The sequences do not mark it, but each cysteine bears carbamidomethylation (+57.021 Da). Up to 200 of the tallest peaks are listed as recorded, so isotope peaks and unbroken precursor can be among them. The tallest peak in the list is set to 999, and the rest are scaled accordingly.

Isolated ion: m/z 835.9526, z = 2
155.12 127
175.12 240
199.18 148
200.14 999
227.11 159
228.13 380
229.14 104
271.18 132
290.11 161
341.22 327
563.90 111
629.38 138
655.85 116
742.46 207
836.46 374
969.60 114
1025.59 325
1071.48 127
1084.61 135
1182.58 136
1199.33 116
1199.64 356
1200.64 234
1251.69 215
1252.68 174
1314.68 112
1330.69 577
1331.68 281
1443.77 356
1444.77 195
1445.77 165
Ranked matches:
1. NILMDDNLLNNIIR (0.99)
Identified fragments:
* 175.12 = y1
* 629.38 = y5
* 742.46 = y6
* 969.60 = y8
* 1084.61 = y9
* 1199.64 = y10
* 1330.69 = y11
* 1443.77 = y12
* 228.13 = b2
* 341.22 = b3
* 271.18 = y2-NH3
* 200.14 = a2
* 229.14 = b2 isotope
* 1200.64 = y10 isotope
* 1331.68 = y11 isotope
* 1444.77 = y12 isotope
* 1445.77 = y12 2nd isotope

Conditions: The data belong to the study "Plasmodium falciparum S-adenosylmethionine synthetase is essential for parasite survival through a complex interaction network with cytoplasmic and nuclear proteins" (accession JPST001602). Sample details: organism: Plasmodium falciparum; strain: NF54; extract: streptavidin pull-down of biotinylated proteins; method: nanoLC-MS/MS Orbitrap Exploris 480 DDA positive mode. The enzyme used for digestion was trypsin. Fragmented using HCD.